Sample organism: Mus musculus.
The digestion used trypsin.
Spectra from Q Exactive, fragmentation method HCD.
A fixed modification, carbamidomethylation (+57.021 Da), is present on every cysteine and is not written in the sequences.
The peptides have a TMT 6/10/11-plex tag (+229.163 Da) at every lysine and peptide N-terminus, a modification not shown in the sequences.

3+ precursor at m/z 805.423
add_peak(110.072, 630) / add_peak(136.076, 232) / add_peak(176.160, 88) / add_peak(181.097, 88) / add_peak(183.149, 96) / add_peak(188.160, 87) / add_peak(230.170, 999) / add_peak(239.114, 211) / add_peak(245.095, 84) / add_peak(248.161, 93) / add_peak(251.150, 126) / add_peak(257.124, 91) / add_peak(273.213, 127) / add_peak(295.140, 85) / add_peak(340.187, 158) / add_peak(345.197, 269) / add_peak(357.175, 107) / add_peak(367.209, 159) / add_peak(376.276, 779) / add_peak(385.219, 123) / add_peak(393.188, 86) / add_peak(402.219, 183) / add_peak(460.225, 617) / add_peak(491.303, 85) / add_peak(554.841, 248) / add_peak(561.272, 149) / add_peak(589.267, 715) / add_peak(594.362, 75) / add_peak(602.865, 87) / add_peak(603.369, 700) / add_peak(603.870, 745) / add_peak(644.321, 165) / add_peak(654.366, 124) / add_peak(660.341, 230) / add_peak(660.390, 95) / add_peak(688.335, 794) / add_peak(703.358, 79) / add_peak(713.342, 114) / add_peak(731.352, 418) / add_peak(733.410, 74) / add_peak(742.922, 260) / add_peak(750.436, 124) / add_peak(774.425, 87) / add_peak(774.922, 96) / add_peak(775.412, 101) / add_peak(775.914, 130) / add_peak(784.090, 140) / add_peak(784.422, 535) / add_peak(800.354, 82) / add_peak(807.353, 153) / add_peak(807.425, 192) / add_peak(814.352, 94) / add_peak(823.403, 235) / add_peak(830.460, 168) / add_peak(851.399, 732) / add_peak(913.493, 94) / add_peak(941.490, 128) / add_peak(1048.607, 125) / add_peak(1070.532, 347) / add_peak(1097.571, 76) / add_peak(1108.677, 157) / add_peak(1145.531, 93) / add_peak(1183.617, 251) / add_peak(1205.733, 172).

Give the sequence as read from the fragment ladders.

Precursor m/z 805.423 at 3+ works out to 2413.247 Da neutral mass.

y ions: C-terminus first, starting mass water plus a proton (19.018):
y1 376.276: +357.258 = K(+229.16)
y2 491.303: +115.027 = D
y3 654.366: +163.063 = Y
y5 1108.677: +454.311 = a mass that would fit K(+229.16) + P
y6 1205.733: +97.056 = P
Intact peptide (MH+) less the final y ion: 1208.52 = a stretch of undetermined residues

b series, read from the N-terminus, starting from a proton (1.007):
b1 345.197: +344.190 = D with the terminal +229.16
b2 460.225: +115.028 = D
b3 589.267: +129.042 = tentatively E
b4 688.335: +99.068 = V
b5 851.399: +163.064 = Y

Across the two ladders, b 851.399 to the complement of y 1205.733: 358.13 = a stretch of undetermined residues

Sequence with mass gaps: DD[129.042]VY[358.13]P[454.311]YDK.

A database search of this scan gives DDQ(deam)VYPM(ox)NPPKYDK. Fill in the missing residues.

The gap of 129.042 is Q(deam), calculated 129.043.
The gap of 358.13 is PM(ox)N, calculated 358.131.
The gap of 454.311 is PK(tmt), calculated 454.311.
The peptide's calculated mass is 2413.244 Da.

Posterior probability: 0.85
Close rivals: DDQ(deam)VYP(ox)MNPPKYDK, probability 0.15
Labelled peaks for the leading candidate: [(136.076, "immonium Y"), (230.170, "cleaved tag"), (245.095, "PM(ox) internal"), (345.197, "b1"), (376.276, "y1"), (460.225, "b2"), (491.303, "y2"), (554.841, "y5++"), (561.272, "a3"), (589.267, "b3"), (594.362, "y6-H2O++"), (603.369, "y6++"), (603.870, "y6++ 13C"), (654.366, "y3"), (660.341, "a4"), (660.390, "y7++"), (688.335, "b4"), (733.410, "PKYD internal"), (784.090, "precursor-CH4SO+++"), (823.403, "a5"), (830.460, "PPKYD internal"), (851.399, "b5"), (913.493, "y11++"), (1108.677, "y5"), (1145.531, "b8-CH4SO"), (1205.733, "y6")]